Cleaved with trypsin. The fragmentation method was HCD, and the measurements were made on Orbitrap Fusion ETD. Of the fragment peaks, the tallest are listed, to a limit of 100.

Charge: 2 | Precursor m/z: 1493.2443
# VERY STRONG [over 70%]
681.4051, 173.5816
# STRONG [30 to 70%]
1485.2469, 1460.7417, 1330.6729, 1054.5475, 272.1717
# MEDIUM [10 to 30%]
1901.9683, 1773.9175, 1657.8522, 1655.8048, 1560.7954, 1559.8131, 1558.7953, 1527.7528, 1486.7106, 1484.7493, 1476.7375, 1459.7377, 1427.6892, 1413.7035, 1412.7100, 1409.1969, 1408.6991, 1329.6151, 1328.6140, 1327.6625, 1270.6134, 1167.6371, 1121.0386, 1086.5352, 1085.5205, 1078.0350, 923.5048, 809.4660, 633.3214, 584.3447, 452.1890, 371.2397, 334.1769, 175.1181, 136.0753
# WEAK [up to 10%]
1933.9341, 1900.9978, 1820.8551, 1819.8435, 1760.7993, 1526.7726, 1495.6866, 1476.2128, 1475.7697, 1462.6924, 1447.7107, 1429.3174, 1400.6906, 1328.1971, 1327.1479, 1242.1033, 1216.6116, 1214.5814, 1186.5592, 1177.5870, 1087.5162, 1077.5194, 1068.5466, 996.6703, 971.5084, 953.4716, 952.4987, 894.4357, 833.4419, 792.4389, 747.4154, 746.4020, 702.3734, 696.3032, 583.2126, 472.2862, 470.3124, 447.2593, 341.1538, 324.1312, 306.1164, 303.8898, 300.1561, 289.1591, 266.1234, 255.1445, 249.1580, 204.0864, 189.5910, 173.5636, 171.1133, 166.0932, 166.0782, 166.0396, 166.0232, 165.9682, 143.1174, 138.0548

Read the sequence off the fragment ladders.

The uncharged mass of the precursor at m/z 1493.2443 (2+) is 2984.474 Da.

y series (read from the C-terminus; start 19.018, water plus a proton):
y1 175.1181: +156.1003 = R
y2 272.1717: +97.0536 = P
y3 371.2397: +99.0680 = V
y4 470.3124: +99.0727 = V
y5 584.3447: +114.0323 = N
y6 681.4051: +97.0604 = P
y7 809.4660: +128.0609 = Q
y8 923.5048: +114.0388 = N
y9 1054.5475: +131.0427 = M
y10 1167.6371: +113.0896 = L/I
y12 1459.7377: +292.1006 = a mass that would fit E + Y
y13 1558.7953: +99.0576 = V
y14 1657.8522: +99.0569 = V
Remainder from the last y ion to MH+: 1327.63 = residues left unassigned

The b series is read from the N-terminus and starts from a proton (1.007):
b2 171.1133: +170.1060 = a mass that would fit A + V, or G + L/I
b3 334.1769: +163.0636 = Y
b4 447.2593: +113.0824 = L/I
b(n) 633.3214: +186.0621 = a mass that would fit W, or A + D, or E + G
b(n) 746.4020: +113.0806 = L/I
b(n) 833.4419: +87.0399 = S
b(n) 1085.5205: +252.0786 = a mass that would fit D + H
b(n) 1328.6140: +243.0935 = a mass that would fit D + Q, or E + N, or G + W
b(n) 1427.6892: +99.0752 = V
b(n) 1526.7726: +99.0834 = V
b(n) 1655.8048: +129.0322 = E

The complement of y 1167.6371 lies 163.05 from b 1655.8048: Y

That gives [170.1060]YL[186.0621]LS[252.0786][243.0935]VVEYLMNQPNVVPR; these steps do not settle the rest. Any L could be I.

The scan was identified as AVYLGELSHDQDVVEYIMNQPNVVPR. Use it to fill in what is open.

170.1060: AV, 170.106 by calculation
186.0621: GE, 186.064 by calculation
252.0786: HD, 252.086 by calculation
243.0935: QD, 243.086 by calculation
The whole peptide comes to 2984.470 Da, against 2984.474 measured.

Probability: 0.99
Labelled peaks: 136.0753 imm. Y, 143.1174 a2, 171.1133 b2, 175.1181 y1, 255.1445 y2-NH3, 272.1717 y2, 300.1561 int. LGE, 334.1769 b3, 371.2397 y3, 447.2593 b4, 470.3124 y4, 584.3447 y5, 633.3214 b6, 681.4051 y6, 746.4020 b7, 792.4389 y7-NH3, 809.4660 y7, 833.4419 b8, 923.5048 y8, 952.4987 b9-H2O, 1054.5475 y9, 1085.5205 b10, 1167.6371 y10, 1328.6140 b12, 1329.6151 b12 iso1, 1330.6729 y11, 1427.6892 b13, 1459.7377 y12, 1460.7417 y12 iso1, 1484.7493 p-NH3 2+, 1526.7726 b14, 1558.7953 y13, 1655.8048 b15, 1657.8522 y14